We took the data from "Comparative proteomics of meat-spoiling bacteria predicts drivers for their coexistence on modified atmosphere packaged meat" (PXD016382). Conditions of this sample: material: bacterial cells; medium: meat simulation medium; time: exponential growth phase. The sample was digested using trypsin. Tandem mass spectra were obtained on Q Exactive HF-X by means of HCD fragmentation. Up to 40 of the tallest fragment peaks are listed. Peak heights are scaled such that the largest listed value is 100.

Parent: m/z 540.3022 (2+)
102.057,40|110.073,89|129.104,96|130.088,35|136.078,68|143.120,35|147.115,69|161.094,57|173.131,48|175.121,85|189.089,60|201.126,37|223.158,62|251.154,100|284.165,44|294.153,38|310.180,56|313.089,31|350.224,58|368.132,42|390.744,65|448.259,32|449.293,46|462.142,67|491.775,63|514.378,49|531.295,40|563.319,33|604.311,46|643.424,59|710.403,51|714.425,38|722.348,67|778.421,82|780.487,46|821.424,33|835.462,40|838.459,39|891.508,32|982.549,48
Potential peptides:
1) TSLSQGIVM[Oxidation]K: 90%
Mods: oxidation on M9
Chemical formula: C45H82N12O16S
Theoretical neutral mass: 1078.5692 Da
Explained intensity: 28%
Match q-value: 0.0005
Taxon: Leuconostoc gasicomitatum
Measured neutral mass: 1078.590 Da
Order not fixed by the main ion series: T1-S2, S4-V8
Explained peaks: 129.10 -> y1-18, 778.42 -> y7, 147.12 -> y1, 189.09 -> b2, 161.09 -> a2, 284.17 -> b3-18, 531.30 -> parent-18^2+, 294.15 -> y2, 714.43 -> y7-64, 130.09 -> y1-17, 891.51 -> y8